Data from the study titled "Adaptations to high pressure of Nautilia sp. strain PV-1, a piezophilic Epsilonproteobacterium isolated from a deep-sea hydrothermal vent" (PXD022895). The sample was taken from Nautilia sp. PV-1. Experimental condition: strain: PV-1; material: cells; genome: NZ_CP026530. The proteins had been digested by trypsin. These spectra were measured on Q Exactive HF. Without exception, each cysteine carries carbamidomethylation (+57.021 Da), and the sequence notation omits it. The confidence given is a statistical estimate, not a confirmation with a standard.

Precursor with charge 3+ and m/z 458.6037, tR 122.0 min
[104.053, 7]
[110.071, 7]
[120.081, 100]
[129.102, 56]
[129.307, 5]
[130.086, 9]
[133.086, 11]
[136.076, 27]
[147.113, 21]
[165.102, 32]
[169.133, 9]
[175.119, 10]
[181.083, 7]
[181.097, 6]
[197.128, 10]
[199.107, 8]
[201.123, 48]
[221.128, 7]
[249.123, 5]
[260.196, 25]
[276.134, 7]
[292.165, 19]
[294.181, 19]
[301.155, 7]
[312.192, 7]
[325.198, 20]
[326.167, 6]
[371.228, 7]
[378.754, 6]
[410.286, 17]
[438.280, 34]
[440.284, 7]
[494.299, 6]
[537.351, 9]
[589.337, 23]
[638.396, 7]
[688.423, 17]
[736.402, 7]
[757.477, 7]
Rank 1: RPAIVTFMPTIK 99%
PTMs: none; Formula: C64H108N16O15S; Share of listed intensity explained: 69%; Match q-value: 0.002; From protein: Phosphate acyltransferase (plsX, B9L888); Protein positions: 119-130; Residues the ladder does not order: R1-A3, M8-T10
Peak identities: 104.053: M immonium | 120.081: F immonium | 129.102: y1-H2O | 130.086: y1-NH3 | 147.113: y1 | 181.097: int(PT-H2O) | 199.107: int(PT) | 201.123: int(VT) | 221.128: int(TF-CO) | 249.123: int(TF) | 260.196: y2 | 294.181: int(PTI-H2O) | 312.192: int(PTI) | 325.198: b3 | 410.286: a4 | 438.280: b4 | 440.284: y4-H2O | 537.351: b5 | 589.337: y5 | 638.396: b6 | 736.402: y6